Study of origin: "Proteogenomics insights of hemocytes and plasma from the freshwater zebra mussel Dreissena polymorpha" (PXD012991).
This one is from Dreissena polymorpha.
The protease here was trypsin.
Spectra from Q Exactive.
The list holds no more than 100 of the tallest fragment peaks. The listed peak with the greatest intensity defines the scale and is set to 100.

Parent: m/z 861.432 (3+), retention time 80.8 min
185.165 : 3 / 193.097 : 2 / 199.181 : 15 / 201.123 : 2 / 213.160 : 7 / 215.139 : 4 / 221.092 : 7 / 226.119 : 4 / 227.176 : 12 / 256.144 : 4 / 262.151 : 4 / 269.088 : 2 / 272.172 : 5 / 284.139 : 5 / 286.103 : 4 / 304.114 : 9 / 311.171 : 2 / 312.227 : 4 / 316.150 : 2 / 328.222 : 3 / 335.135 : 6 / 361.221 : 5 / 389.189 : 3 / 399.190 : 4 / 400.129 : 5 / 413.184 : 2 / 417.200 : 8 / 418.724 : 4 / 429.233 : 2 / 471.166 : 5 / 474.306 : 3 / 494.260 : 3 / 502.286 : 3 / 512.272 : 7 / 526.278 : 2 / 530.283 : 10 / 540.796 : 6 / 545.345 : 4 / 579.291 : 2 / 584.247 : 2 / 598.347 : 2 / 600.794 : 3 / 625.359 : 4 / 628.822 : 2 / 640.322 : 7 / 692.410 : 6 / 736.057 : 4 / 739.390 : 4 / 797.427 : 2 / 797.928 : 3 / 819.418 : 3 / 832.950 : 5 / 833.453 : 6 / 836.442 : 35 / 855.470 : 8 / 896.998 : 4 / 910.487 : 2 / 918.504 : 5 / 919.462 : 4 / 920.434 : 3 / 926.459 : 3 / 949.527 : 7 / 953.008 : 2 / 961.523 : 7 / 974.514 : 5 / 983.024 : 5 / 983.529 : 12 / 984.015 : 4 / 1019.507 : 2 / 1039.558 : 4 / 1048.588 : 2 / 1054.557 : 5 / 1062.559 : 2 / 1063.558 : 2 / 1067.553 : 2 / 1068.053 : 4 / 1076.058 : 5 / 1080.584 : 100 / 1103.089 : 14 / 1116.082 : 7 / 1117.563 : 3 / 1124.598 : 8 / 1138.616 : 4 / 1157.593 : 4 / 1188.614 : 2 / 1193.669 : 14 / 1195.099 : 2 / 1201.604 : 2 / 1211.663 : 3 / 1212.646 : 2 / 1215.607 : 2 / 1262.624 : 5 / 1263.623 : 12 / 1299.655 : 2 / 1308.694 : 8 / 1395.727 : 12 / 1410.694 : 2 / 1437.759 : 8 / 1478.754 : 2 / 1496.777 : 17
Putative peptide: YGNPWEK[+43.0058]ARPEYVLPVNFFGR
Conf.: 90%
Other contenders: none close
Modifications: carbamylation on K7
Intensity explained: 27%
Backbone bonds with an ion: 15 of 20
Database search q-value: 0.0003
Measured neutral mass: 2581.274 Da
Annotated peaks:
836.44  y7
983.53  y16^2 13C
1437.76  y12
1124.60  y18^2
221.09  b2
949.53  y8
640.32  y5
1116.08  y18-17^2
335.14  b3
833.45  y14^2 13C
983.02  y16^2
918.50  y15^2
1076.06  y17^2
974.51  y16-17^2
832.95  y14^2
418.72  y7^2
1068.05  y17-17^2 13C
739.39  y6
819.42  y7-17
1211.66  y10
797.93  y13^2 13C
797.43  y13^2
413.18  int. PWE
1048.59  y9
1201.60  y20-17^2
1067.55  y17-17^2
193.10  a2
311.17  int. PVN
526.28  y4